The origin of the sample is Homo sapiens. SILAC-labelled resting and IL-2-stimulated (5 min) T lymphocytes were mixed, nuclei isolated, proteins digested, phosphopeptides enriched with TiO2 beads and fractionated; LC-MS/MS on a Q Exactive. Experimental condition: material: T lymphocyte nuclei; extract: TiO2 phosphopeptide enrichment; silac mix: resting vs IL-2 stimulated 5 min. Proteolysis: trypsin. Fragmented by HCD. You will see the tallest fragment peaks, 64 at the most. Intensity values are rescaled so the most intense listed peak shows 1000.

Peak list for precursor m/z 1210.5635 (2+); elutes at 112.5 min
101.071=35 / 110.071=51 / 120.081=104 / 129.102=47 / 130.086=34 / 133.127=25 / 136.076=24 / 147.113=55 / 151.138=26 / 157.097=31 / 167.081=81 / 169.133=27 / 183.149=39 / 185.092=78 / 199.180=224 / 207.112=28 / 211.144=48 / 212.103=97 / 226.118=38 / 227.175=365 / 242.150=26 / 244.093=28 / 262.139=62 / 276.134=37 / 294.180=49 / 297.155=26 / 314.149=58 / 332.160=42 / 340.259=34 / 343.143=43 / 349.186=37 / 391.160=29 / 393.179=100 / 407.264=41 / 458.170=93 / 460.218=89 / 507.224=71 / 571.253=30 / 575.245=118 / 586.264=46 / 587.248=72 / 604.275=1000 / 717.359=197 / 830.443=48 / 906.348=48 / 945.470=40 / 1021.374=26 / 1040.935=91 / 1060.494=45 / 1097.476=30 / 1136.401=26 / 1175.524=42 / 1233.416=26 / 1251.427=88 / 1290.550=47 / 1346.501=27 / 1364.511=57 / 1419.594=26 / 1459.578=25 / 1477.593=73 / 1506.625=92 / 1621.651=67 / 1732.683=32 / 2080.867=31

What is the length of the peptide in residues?
21 residues.

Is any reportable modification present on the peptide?
Negative.

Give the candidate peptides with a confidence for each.
ILLPSFQDSEDDDDILPNMDK
ID confidence: 99%

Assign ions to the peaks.
y_1 147.11 | y_2 262.14 | y_3 393.18 | y_4 507.22 | y_5 604.28 | y_6 717.36 | y_7 830.44 | y_8 945.47 | y_9 1060.49 | y_10 1175.52 | y_11 1290.55 | y_12 1419.59 | y_13 1506.63 | y_14 1621.65 | y_18 2080.87 | y_18^2 1040.94 | y_19^2 1097.48 | b_2 227.18 | b_3 340.26 | y_1-18 129.10 | y_1-17 130.09 | y_5-18 586.26 | y_5-17 587.25 | y_15-17 1732.68 | a_2 199.18 | internal PS-28 157.10 | internal PS-18 167.08 | internal LP-28 183.15 | internal PS 185.09 | internal LP 211.14 | internal PN 212.10 | internal QD 244.09 | internal FQ 276.13 | internal PSF-18 314.15 | internal PSF 332.16 | internal PNM 343.14 | internal FQD 391.16 | internal PNMD 458.17 | internal PSFQ 460.22 | internal PSFQD 575.25 | immonium Q 101.07 | immonium F 120.08

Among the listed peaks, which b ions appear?
b2 and b3.

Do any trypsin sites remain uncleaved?
The peptide contains none.

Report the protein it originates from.
Mis18-binding protein 1 (MIS18BP1, Q6P0N0), residues 1000 to 1020.

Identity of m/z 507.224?
m/z: 507.224 | Ion: y_4 | Description: the last 4 residues (NMDK), charge 1+